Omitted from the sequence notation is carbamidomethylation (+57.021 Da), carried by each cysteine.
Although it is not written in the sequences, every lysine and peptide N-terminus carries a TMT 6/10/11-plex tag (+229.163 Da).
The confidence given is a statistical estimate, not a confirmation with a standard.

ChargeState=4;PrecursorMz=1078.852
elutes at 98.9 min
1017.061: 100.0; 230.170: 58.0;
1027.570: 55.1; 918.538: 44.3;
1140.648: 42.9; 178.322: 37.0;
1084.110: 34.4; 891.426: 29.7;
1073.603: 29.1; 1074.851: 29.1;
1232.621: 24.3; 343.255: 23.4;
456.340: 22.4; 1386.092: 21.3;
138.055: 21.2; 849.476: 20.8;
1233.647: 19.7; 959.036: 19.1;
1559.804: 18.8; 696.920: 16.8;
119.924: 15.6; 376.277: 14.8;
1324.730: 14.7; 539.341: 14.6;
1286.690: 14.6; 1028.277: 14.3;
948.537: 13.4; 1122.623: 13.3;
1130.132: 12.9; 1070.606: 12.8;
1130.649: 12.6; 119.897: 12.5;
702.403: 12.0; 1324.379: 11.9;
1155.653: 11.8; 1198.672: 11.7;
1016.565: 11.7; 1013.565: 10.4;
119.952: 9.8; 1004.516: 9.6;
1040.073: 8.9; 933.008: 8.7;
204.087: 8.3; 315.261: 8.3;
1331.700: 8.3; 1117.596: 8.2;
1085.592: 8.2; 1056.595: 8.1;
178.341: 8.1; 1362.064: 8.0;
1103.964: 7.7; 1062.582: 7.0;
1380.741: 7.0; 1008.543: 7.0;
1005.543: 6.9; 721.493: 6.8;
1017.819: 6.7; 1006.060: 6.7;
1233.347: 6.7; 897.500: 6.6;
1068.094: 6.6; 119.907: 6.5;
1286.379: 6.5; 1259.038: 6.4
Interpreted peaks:
376.277,y1 +K
539.341,y2 +Y
702.403,y3 +Y
849.476,y4 +F
948.537,y5 +V
696.920,y7^2 +SK
897.500,y11^2
933.008,y12^2 +A
1017.061,y14^2 +PA
1073.603,y15^2 +I
1130.132,y16^2 +L
1198.672,y17^2 +H
918.538,y18^3 +K
343.255,b1 +L
456.340,b2 +I
891.426,b5 +CCD
1004.516,b6 +I
1117.596,b7 +L
1232.621,b8 +D
1331.700,b9 +V
1559.804,b11 +LD
959.036,b12^2 +K
1027.570,b13^2 +H
1084.110,b14^2 +L
1140.648,b15^2 +I
1008.543,y14-NH3^2
315.261,a1
721.493,int(KHLI)
230.170,tag ion
ID: LICCDILDVLDKHLIPAANTGESKVFYYK (prob. 0.99)
Intensity explained: 62%
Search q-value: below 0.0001
Organism: Homo sapiens
Measured neutral mass: 4311.379 Da
Order not fixed by the main ion series: C3-D5, L10-D11, P16-A17, N19-E22, S23-K24

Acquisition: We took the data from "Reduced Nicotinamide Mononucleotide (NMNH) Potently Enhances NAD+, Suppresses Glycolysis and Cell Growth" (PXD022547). The biological material was derived from Homo sapiens. Proteolytic enzyme: trypsin. The measurements used Orbitrap Fusion Lumos as the mass spectrometer and HCD for fragmentation.